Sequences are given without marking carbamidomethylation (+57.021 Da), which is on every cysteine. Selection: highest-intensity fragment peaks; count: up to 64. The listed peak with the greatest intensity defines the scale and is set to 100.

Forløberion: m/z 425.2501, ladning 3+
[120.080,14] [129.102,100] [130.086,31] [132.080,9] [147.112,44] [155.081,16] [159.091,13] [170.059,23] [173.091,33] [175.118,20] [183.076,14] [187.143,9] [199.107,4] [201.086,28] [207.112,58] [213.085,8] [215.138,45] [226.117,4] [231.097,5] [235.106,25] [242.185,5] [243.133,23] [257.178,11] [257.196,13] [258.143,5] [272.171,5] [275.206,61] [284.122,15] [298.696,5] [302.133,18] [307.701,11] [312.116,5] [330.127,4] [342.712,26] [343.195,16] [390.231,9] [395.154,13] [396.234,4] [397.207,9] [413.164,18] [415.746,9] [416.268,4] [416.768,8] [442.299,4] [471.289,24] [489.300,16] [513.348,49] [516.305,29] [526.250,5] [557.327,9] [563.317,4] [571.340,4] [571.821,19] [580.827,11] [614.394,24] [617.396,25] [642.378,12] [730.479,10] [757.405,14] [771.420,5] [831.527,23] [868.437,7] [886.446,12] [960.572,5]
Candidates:
#1 IEAETIKVDKK	0.99
Elemental formula: C56H100N14O19
Calculated monoisotopic mass: 1272.7289 Da
Precursor mass error: -0.3 ppm
Cleavages seen: 10 of 10
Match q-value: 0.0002
From protein: Nucleoporin NUP82 (NUP82, P40368)
Position in protein: 665-675
Protein's organism: Saccharomyces cerevisiae
Residues the ladder does not order: none
Assignments: y1 (147.112), y2 (275.206), y3 (390.231), y4 (489.300), y5 (617.396), y6 (730.479), y7 (831.527), y7²⁺ (416.268), y8 (960.572), y9²⁺ (516.305), y10²⁺ (580.827), b2 (243.133), y1-H2O (129.102), y1-NH3 (130.086), y2-H2O (257.196), y4-H2O (471.289), y10-H2O²⁺ (571.821), b5-H2O (526.250), a2 (215.138), AET-H2O internal (284.122), AET internal (302.133), EAE-H2O internal (312.116), EAE internal (330.127), KVD internal (343.195), TIKV internal (442.299)

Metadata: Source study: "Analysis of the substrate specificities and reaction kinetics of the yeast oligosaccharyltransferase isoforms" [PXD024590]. organism=Saccharomyces cerevisiae. Conditions of this sample: strain: BY4742 derivative; material: purified oligosaccharyltransferase complex; genotype: OST3 complex only (ost6 deletion, OST3 overexpression, OST4-1D4 tag); extract: tryptic peptides, EndoH deglycosylated. Digest: trypsin. MS2 spectra: HCD, acquired on Q Exactive.